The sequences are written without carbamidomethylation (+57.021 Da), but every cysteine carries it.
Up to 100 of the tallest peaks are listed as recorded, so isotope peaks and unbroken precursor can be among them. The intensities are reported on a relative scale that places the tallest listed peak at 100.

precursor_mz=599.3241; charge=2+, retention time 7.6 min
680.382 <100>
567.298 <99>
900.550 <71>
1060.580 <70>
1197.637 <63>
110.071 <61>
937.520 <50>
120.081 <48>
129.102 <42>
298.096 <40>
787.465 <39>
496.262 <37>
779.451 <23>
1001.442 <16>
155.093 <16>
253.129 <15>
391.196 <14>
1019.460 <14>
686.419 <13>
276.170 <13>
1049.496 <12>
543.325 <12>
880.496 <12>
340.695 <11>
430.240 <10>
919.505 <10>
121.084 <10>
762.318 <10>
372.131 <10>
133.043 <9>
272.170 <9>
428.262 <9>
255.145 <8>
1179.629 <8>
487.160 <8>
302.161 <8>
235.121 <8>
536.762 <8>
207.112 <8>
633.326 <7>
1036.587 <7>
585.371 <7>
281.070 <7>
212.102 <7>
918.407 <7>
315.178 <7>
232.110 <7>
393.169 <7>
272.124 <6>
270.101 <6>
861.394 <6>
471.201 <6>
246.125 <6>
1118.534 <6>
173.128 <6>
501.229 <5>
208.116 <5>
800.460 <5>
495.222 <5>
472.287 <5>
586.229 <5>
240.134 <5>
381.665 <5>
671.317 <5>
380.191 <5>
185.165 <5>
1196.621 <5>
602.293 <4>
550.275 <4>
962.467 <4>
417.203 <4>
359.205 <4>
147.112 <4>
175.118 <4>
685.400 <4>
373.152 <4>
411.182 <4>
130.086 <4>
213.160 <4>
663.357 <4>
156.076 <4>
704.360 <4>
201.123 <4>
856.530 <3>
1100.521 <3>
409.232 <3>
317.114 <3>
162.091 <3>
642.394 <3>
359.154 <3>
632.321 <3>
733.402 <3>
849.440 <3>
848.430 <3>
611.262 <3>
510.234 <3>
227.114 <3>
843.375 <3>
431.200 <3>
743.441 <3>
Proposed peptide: HCLTTLTVPR [high, 99%]
Modifications: only the fixed ones | Chemical formula: C51H88N16O15S | Error: +0.1 ppm | Intensity explained: 32% | Bond coverage: 8 of 9 | Measured neutral mass: 1196.634 Da | Order taken from the database: T7-V8
Identified fragments: 110.071 = immonium H | 133.043 = immonium C(cam) | 175.118 = y1+ | 255.145 = y2-NH3+ | 270.101 = a2+ | 272.170 = y2+ | 298.096 = b2+ | 393.169 = b3-H2O+ | 411.182 = b3+ | 472.287 = y4+ | 585.371 = y5+ | 686.419 = y6+ | 787.465 = y7+ | 900.550 = y8+ | 1060.580 = y9+ | 1197.637 = parent+

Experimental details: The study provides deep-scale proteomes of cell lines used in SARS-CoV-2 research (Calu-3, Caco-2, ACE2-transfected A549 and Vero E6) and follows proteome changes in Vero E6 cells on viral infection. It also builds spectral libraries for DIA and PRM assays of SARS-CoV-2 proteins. Protease for the digest: trypsin. Recorded on Orbitrap Fusion Lumos.